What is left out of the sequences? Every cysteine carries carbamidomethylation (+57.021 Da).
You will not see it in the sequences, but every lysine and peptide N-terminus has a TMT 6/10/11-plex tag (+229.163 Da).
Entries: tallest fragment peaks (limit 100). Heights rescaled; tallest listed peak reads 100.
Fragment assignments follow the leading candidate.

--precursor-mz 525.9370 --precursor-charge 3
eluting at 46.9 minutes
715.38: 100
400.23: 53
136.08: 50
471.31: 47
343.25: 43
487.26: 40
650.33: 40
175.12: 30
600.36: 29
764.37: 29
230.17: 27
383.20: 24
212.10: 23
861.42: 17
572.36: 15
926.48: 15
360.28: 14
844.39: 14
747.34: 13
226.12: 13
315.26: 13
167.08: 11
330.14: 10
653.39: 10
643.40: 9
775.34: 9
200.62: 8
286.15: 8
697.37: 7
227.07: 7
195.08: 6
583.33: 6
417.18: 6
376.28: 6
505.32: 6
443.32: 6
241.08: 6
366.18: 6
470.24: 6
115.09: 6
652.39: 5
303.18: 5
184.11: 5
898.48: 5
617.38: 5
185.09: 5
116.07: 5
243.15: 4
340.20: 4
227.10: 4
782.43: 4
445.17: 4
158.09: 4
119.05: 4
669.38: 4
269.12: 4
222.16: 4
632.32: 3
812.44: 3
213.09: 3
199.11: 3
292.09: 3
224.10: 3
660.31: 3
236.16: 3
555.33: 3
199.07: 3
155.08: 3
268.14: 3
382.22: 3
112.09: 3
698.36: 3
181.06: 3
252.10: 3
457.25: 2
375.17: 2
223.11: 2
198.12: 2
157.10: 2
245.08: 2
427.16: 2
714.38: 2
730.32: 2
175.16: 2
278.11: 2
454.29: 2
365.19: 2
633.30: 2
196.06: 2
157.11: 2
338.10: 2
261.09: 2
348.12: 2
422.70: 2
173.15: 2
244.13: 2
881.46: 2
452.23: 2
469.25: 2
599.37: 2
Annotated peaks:
* 175.12 = y1 +R
* 303.18 = y2 +Q
* 400.23 = y3 +P
* 200.62 = y3^2
* 487.26 = y4 +S
* 650.33 = y5 +Y
* 764.37 = y6 +N
* 861.42 = y7 +P
* 343.25 = b1 +L
* 471.31 = b2 +Q
* 600.36 = b3 +E
* 715.38 = b4 +D
* 812.44 = b5 +P
* 926.48 = b6 +N
* 157.11 = y1-H2O
* 158.09 = y1-NH3
* 286.15 = y2-NH3
* 382.22 = y3-H2O
* 383.20 = y3-NH3
* 469.25 = y4-H2O
* 470.24 = y4-NH3
* 632.32 = y5-H2O
* 633.30 = y5-NH3
* 747.34 = y6-NH3
* 844.39 = y7-NH3
* 422.70 = y7-NH3^2
* 454.29 = b2-NH3
* 583.33 = b3-NH3
* 697.37 = b4-H2O
* 698.36 = b4-NH3
* 315.26 = a1
* 443.32 = a2
* 572.36 = a3
* 898.48 = a6
* 157.10 = int SP-CO
* 167.08 = int SP-H2O
* 184.11 = int PN-CO
* 185.09 = int SP
* 198.12 = int PQ-CO
* 212.10 = int PN
* 213.09 = int DP
* 226.12 = int PQ
* 227.07 = int ED-H2O
* 245.08 = int ED
* 278.11 = int NY
* 375.17 = int PNY
* 112.09 = imm(R-NH3)
* 136.08 = imm(Y)
* 230.17 = intact tag
Call: LQEDPNYSPQR
Confidence in the match: 0.99
Also possible: none found
Mods: only the fixed ones
Molecular formula: C65[13C]4H107N18[15N]O23
Calculated monoisotopic mass: 1574.7892 Da
Backbone bonds with an ion: 10 of 10

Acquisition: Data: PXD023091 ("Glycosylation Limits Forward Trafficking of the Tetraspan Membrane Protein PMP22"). Organism(s): Homo sapiens. Sample details: strain: HEK293; material: cell lysate; treatment: anti-myc co-immunoprecipitation (PMP22 bait); extract: anti-myc immunoprecipitate; method: TMT 6-plex, MudPIT LC-MS/MS. Cleavage enzyme: trypsin. The method of fragmentation was HCD.